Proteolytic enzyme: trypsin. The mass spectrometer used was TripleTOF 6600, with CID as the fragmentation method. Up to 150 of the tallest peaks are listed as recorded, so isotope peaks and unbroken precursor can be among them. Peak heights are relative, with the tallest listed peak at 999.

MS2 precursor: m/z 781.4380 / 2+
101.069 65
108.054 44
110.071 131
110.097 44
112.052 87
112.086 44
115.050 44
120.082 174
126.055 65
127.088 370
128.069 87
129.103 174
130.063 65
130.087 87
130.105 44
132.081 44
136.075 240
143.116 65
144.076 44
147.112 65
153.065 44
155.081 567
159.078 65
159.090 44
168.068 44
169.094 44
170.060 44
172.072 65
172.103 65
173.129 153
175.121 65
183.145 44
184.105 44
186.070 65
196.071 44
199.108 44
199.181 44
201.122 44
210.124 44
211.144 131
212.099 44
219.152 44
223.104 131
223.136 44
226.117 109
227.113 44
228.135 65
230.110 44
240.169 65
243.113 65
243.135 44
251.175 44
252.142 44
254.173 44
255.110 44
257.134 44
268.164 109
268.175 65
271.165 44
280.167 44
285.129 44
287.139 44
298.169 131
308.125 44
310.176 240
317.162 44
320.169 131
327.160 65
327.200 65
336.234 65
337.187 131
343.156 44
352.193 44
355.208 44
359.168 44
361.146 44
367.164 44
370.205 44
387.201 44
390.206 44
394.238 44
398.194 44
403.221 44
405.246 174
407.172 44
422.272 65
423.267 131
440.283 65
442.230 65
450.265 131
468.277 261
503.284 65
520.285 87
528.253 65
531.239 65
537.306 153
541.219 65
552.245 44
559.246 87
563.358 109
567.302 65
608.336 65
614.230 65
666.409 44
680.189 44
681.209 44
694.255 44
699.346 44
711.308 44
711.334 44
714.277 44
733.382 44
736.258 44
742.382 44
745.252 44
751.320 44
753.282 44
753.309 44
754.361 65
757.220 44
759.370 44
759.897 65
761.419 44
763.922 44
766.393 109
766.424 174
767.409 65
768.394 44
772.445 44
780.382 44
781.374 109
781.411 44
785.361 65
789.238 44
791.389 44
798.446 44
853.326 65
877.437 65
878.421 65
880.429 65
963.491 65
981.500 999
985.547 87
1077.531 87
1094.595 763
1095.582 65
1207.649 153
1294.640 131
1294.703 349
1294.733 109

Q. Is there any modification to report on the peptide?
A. No, there is none to report.

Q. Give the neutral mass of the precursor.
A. 1560.861 Da = 2 × (m/z − 1.00728).

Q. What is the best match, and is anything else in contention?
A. GPLSLLSQTQNLYK
Posterior probability: 99%

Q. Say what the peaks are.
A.
m/z 981.500: y_8+
m/z 1094.595: y_9+
m/z 155.081: b_2+
m/z 127.088: a_2+
m/z 1294.703: y_11+
m/z 468.277: b_5+
m/z 136.075: imm Y
m/z 310.176: y_2+
m/z 129.103: y_1-H2O+
m/z 766.424: y_6+
m/z 173.129: internal LS-CO
m/z 537.306: y_4+
m/z 1207.649: y_10+
m/z 211.144: internal PL
m/z 337.187: b_4-H2O+
m/z 423.267: y_3+
m/z 450.265: b_5-H2O+
m/z 268.164: b_3+
m/z 563.358: b_6-H2O+
m/z 130.087: y_1-NH3+
m/z 520.285: y_4-NH3+
m/z 147.112: y_1+
m/z 228.135: internal NL
m/z 240.169: a_3+
m/z 440.283: a_5+
m/z 877.437: y_7-NH3+
m/z 963.491: y_8-H2O+
m/z 130.105: y_1-H2O+ isotope
m/z 201.122: internal LS

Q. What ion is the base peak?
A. The annotation at m/z 981.500 is y_8+, which stands for the last 8 residues (SQTQNLYK), charge 1+.

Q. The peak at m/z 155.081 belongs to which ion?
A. m/z 155.081 corresponds to b_2+, i.e. the first 2 residues (GP), charge 1+.

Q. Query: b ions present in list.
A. b2, b3 and b5.

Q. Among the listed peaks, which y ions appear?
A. y1, y2, y3, y4, y6, y8, y9, y10 and y11.